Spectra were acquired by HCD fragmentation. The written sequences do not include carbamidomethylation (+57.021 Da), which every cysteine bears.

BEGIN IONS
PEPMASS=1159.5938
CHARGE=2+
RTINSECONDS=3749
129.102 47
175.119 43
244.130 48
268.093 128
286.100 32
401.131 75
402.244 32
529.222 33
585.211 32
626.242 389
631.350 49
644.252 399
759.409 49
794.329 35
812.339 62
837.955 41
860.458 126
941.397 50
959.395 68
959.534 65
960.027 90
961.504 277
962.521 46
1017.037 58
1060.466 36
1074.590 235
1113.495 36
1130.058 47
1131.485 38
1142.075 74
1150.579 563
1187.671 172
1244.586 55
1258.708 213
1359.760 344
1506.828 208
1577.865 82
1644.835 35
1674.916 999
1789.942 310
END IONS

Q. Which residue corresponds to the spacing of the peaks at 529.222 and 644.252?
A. With a residue mass of 115.027, aspartate (D) matches the gap of 115.030.

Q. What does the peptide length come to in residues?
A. The peptide is 20 residues long.

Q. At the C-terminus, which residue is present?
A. Arginine (R).

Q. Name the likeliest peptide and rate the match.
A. [Acetyl]-NEDKDPAFTALLTTQTQVQR
Match probability: 0.90
Lower-ranked matches: none

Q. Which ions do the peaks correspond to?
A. 175.119 (y1), 244.130 (internal-DK), 268.093 (b2-H2O), 286.100 (b2), 401.131 (b3), 402.244 (y3), 529.222 (b4), 626.242 (b5-H2O), 631.350 (y5), 644.252 (b5), 759.409 (y6), 794.329 (b7-H2O), 812.339 (b7), 837.955 (y15 2+), 860.458 (y7), 941.397 (b8-H2O), 961.504 (y8), 1017.037 (y18 2+), 1060.466 (b9), 1074.590 (y9), 1113.495 (b10-H2O), 1131.485 (b10), 1150.579 (parent-H2O 2+), 1187.671 (y10), 1244.586 (b11), 1258.708 (y11), 1359.760 (y12), 1506.828 (y13), 1577.865 (y14), 1674.916 (y15), 1789.942 (y16)

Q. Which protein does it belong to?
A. Cysteine-rich secretory protein 3 (CRISP3, P54108), residues 21 to 40.

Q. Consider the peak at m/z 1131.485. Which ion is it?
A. The peak at m/z 1131.485 is assigned to b10, which represents the first 10 residues (NEDKDPAFTA), charge 1+.

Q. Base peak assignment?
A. The annotation at m/z 1674.916 is y15, which stands for the last 15 residues (PAFTALLTTQTQVQR), charge 1+.